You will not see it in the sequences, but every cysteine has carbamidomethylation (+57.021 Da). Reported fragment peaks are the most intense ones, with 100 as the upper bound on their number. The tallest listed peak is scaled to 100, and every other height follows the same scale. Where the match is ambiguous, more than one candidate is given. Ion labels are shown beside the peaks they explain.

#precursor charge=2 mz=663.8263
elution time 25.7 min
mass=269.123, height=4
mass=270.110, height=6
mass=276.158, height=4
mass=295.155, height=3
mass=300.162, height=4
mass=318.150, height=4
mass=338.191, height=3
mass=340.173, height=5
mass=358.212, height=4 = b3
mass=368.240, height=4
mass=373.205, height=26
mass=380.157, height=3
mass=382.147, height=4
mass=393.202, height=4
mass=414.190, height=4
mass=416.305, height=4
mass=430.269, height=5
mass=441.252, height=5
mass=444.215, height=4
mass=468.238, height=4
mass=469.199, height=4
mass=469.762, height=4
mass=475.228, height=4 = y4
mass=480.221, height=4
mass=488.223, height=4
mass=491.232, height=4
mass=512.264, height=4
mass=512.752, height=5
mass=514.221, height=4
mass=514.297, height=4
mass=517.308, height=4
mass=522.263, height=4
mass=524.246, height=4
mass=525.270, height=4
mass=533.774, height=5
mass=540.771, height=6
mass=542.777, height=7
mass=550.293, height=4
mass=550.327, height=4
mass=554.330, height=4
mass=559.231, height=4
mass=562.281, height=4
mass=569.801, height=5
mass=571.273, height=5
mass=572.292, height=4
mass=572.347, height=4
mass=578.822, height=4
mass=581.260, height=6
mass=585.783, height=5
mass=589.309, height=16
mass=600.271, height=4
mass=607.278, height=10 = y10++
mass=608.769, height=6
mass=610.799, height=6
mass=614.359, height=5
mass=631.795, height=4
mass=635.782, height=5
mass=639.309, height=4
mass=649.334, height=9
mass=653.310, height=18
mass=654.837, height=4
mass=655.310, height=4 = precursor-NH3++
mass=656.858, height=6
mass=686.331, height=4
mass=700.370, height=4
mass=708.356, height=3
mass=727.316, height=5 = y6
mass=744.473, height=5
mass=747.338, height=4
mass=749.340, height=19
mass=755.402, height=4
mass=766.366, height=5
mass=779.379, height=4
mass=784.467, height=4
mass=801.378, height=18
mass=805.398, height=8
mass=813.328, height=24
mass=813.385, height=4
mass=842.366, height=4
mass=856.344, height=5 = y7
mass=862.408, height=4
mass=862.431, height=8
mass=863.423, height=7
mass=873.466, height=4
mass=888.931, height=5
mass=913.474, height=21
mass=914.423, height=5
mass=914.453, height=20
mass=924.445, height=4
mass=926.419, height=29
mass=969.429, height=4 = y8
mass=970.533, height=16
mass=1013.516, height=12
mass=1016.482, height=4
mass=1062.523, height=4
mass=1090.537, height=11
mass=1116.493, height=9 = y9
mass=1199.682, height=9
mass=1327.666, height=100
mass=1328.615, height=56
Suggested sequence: IPFLEHDDANR (prob. 0.65)

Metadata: The study's record names Saccharomyces cerevisiae and Escherichia coli str. K-12 substr. W3110. Experimental condition: extract: newly synthesised protein eluate (amino acid-blocked streptavidin beads). Digested with trypsin. Run on Bruker Daltonics timsTOF series.